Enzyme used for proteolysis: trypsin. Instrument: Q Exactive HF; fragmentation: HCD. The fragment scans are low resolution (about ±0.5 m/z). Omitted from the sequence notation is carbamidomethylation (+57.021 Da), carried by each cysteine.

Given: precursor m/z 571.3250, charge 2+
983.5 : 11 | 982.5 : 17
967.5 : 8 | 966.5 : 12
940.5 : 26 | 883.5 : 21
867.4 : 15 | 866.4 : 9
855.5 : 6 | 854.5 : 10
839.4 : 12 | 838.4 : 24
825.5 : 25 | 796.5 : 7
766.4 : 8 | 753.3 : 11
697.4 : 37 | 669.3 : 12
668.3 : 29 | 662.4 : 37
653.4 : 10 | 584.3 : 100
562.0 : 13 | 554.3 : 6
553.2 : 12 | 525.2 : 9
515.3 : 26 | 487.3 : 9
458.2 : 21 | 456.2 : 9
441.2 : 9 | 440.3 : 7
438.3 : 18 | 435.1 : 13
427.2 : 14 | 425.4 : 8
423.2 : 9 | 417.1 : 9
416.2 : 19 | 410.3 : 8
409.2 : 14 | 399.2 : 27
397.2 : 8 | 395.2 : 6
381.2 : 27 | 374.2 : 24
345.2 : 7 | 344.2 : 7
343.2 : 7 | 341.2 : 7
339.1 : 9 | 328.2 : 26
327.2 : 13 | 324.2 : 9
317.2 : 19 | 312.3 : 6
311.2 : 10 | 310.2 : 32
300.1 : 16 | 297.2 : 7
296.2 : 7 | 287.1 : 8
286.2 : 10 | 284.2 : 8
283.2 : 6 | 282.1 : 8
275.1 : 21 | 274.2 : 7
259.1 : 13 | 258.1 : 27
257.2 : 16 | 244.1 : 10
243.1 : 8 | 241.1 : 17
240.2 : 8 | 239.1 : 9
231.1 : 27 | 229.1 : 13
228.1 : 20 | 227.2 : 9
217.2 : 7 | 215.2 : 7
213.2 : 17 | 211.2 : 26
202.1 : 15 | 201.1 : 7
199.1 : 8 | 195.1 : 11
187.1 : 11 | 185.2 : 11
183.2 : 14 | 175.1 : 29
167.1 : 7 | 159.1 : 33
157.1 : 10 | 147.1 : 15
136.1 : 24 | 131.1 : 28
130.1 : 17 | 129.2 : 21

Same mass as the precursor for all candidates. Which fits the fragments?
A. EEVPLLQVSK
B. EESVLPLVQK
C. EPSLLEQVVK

B (EESVLPLVQK). Matching the b and y ions to the spectrum gives 4 for A, 11 for B and 6 for C.

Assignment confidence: confident
Ions assigned:
y1: 147.1
y2: 275.1
y3: 374.2
y4: 487.3
y5: 584.3
y6: 697.4
y7: 796.5
y8: 883.5
b8: 867.4
y2-H2O: 257.2
y2-NH3: 258.1
b2-H2O: 241.1
b3-H2O: 328.2
b4-H2O: 427.2
a2: 231.1